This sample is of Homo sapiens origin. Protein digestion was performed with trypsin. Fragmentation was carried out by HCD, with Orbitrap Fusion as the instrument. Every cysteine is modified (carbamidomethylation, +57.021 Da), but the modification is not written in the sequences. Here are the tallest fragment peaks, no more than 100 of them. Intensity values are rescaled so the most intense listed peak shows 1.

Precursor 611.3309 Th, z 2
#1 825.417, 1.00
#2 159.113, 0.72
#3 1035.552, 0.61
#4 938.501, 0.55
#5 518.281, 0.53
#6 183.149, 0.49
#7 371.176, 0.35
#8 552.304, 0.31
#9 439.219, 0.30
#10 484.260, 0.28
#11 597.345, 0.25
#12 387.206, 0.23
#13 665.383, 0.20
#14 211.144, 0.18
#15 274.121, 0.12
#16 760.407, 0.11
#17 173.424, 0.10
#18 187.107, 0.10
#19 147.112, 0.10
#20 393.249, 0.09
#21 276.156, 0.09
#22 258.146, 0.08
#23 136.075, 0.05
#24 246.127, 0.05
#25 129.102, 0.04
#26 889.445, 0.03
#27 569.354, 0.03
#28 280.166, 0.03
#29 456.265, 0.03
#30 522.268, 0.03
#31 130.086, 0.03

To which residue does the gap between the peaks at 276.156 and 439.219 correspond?
Measured gap 163.063 versus residue mass 163.063: a match to tyrosine (Y).

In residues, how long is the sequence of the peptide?
10 residues long.

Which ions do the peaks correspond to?
y1-H2O+ at 129.102, y1-NH3+ at 130.086, imm(Y) at 136.075, y1+ at 147.112, a2+ at 159.113, internal PL-CO at 183.149, b2+ at 187.107, internal PL at 211.144, internal LC-CO at 246.127, y2-H2O+ at 258.146, internal LC at 274.121, y2+ at 276.156, internal PLC at 371.176, internal LCI at 387.206, y3+ at 439.219, internal PLCI at 484.260, y8++ at 518.281, y4+ at 552.304, internal PLCIL at 597.345, y5+ at 665.383, internal PLCILY at 760.407, y6+ at 825.417, y7+ at 938.501, y8+ at 1035.552

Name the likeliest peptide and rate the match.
{"SVPLCILYEK": "99%"}

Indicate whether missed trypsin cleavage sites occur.
None present.